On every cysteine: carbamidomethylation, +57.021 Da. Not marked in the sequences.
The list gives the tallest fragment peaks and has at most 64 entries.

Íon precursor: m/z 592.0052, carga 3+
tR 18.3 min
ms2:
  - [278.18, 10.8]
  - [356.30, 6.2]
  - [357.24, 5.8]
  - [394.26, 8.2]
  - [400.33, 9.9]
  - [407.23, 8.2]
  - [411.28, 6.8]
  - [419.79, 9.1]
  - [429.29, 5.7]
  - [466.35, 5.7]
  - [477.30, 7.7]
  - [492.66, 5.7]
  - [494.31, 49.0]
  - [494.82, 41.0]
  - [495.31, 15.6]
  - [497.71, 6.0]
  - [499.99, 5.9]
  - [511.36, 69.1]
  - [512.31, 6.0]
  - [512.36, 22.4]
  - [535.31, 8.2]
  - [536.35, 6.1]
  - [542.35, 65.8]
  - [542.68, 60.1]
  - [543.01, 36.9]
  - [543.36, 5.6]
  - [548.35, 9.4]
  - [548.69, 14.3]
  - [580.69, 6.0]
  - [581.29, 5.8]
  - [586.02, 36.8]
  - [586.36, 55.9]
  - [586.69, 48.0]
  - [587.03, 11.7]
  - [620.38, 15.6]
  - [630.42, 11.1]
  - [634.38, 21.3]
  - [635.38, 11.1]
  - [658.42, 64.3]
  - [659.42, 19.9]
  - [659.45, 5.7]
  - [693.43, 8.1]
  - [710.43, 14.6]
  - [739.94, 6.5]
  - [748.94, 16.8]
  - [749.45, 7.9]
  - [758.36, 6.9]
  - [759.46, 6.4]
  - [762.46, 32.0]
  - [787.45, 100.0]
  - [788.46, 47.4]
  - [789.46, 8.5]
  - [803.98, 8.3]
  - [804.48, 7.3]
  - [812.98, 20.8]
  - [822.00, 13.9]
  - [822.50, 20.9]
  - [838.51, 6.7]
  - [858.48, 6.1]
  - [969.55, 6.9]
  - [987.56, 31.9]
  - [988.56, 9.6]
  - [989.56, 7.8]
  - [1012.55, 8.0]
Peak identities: y2+ at 278.18, y3+ at 407.23, y4+ at 535.31, y5+ at 634.38, y6+ at 762.46, y8+ at 987.56, y8++ at 494.31, b4+ at 511.36, b5+ at 658.42, b6+ at 787.45, b6++ at 394.26, b8+ at 1012.55, b10++ at 620.38, b12++ at 748.94, b13++ at 812.98, b13+++ at 542.35, y8-H2O+ at 969.55, b12-H2O++ at 739.94, b13-H2O++ at 803.98, a5+ at 630.42, prec-H2O+++ at 586.36, b4+ iso1 at 512.31, y5+ iso1 at 635.38, b5+ iso1 at 659.42, b6+ iso1 at 788.46, y8+ iso1 at 988.56
Peptide call: RLIQFEPQKVKEKM - almost certain
Modified residues: none
Theoretical neutral mass: 1772.9971 Da
Precursor mass error: -1.9 ppm
Intensity explained: 58%
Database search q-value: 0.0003
Source protein: Recoverin (RCVRN, P35243)
Protein's organism: Homo sapiens
Stretches of unproven order: R1-Q4, P7-Q8

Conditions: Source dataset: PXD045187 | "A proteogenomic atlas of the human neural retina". The sample was obtained from Homo sapiens. Proteogenomic atlas of the healthy human neural retina, combining long-read RNA sequencing, whole-genome sequencing and shotgun proteomics to find novel transcript and protein isoforms. Neural retina from three donors without visual impairment was digested with several proteases to maximise coverage and searched against a custom database of predicted novel open reading frames. Conditions of this sample: material: neural retina; clinical group: healthy (no visual impairment). The sample was digested using chymotrypsin. Spectra from timsTOF Pro 2. Low-resolution MS/MS; allow 0.5 m/z on fragment masses.